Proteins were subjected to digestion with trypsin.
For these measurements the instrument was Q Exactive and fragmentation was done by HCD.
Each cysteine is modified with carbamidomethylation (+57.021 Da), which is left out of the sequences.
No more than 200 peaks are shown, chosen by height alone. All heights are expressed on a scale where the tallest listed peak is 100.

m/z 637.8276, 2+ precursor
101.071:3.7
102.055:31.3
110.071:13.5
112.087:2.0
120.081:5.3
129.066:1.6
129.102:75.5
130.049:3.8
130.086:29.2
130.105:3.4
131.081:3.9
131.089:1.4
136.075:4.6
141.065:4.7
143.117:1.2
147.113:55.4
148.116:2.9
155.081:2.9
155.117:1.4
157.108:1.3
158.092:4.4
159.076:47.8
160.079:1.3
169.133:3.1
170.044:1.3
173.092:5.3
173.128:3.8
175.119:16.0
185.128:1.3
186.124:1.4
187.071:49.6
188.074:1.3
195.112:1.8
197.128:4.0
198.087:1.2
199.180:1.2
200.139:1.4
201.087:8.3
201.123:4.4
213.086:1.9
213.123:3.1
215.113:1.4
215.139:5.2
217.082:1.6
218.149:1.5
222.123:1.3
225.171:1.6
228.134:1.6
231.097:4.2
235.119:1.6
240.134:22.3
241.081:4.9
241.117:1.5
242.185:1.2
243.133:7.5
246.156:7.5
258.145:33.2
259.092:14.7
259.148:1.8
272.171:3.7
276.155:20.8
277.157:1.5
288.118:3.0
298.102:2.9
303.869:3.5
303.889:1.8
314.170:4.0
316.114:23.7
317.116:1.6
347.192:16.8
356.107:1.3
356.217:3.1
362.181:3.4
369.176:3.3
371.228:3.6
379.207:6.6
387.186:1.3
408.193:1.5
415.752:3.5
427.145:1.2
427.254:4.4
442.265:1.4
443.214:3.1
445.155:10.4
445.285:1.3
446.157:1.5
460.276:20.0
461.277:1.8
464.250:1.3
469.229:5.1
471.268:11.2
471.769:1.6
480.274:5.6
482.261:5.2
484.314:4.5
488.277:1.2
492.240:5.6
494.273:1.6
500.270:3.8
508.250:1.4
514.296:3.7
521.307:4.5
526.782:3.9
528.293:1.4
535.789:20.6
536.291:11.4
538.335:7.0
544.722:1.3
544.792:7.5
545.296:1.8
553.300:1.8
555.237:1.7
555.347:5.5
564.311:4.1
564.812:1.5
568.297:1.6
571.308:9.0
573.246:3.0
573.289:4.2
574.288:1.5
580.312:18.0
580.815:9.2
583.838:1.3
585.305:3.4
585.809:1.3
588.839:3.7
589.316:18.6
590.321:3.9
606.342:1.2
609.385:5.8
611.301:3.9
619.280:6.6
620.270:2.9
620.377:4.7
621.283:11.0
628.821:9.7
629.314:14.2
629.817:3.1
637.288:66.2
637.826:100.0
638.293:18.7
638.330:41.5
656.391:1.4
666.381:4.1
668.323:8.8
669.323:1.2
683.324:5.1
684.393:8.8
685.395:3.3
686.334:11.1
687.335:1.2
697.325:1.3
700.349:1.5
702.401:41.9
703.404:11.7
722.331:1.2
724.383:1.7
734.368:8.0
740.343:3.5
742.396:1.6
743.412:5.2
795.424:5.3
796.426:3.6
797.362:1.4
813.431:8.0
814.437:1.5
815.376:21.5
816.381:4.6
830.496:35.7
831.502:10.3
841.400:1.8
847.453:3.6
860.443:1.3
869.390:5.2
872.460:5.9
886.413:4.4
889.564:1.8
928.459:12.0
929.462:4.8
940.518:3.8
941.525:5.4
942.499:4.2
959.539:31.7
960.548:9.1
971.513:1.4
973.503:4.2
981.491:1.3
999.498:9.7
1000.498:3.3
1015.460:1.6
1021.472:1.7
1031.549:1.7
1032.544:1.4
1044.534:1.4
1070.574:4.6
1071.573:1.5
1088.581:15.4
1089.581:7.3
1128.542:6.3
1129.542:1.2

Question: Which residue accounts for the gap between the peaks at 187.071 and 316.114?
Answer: A residue mass of 129.043, that of glutamine (Q) with deamidation, matches the observed gap of 129.043.

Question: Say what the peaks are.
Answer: 147.113: y1+ +K; 276.155: y2+ +E; 347.192: y3+ +A; 460.276: y4+ +L; 589.316: y5+ +E; 702.401: y6+ +L; 830.496: y7+ +K; 415.752: y7++; 959.539: y8+ +E; 480.274: y8++; 1088.581: y9+ +Q[+0.9840]; 544.792: y9++; 580.312: y10++ +A; 187.071: b2+ +DA; 316.114: b3+ +Q[+0.9840]; 445.155: b4+ +E; 573.246: b5+ +K; 686.334: b6+ +L; 815.376: b7+ +E; 408.193: b7++; 928.459: b8+ +L; 999.498: b9+ +A; 1128.542: b10+ +E; 129.102: y1-H2O+; 130.086: y1-NH3+; 258.145: y2-H2O+; 442.265: y4-H2O+; 571.308: y5-H2O+; 684.393: y6-H2O+; 941.525: y8-H2O+; 471.268: y8-H2O++; 1070.574: y9-H2O+; 535.789: y9-H2O++; 298.102: b3-H2O+; 427.145: b4-H2O+; 555.237: b5-H2O+; 668.323: b6-H2O+; 797.362: b7-H2O+; 981.491: b9-H2O+; 159.076: a2+; 288.118: a3+; 628.821: prec-H2O++; 629.314: prec-NH3++; 637.826: prec++; 173.092: internal AQ[+0.9840]-CO; 185.128: internal LA; 201.087: internal AQ[+0.9840]; 215.139: internal LE-CO; 231.097: internal Q[+0.9840]E-CO; 241.081: internal Q[+0.9840]E-H2O; 242.185: internal KL; 243.133: internal LE; 259.092: internal Q[+0.9840]E; 314.170: internal ELA; 356.217: internal LEL; 369.176: internal Q[+0.9840]EK-H2O; 371.228: internal EKL; 387.186: internal Q[+0.9840]EK; 427.254: internal LELA; 443.214: internal ELAE; 484.314: internal KLEL; 500.270: internal Q[+0.9840]EKL; 102.055: Imm-E; 130.105: y1-H2O+ isotope; 131.089: y1-NH3+ isotope; 148.116: y1+ isotope; 160.079: a2+ isotope; 188.074: b2+ isotope; 259.148: y2-H2O+ isotope; 277.157: y2+ isotope; 317.116: b3+ isotope; 446.157: b4+ isotope; 461.277: y4+ isotope; 471.769: y8-H2O++ isotope; 536.291: y9-H2O++ isotope; 545.296: y9++ isotope; 580.815: y10++ isotope; 590.321: y5+ isotope; 629.817: prec-NH3++ isotope; 638.330: prec++ isotope; 669.323: b6-H2O+ isotope; 685.395: y6-H2O+ isotope; 687.335: b6+ isotope; 703.404: y6+ isotope; 816.381: b7+ isotope; 831.502: y7+ isotope; 929.462: b8+ isotope; 960.548: y8+ isotope; 1000.498: b9+ isotope; 1071.573: y9-H2O+ isotope; 1089.581: y9+ isotope; 1129.542: b10+ isotope

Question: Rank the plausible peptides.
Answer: DAQ[+0.9840]EKLELAEK, probability 0.99

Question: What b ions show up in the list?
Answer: b2, b3, b4, b5, b6, b7, b8, b9 and b10.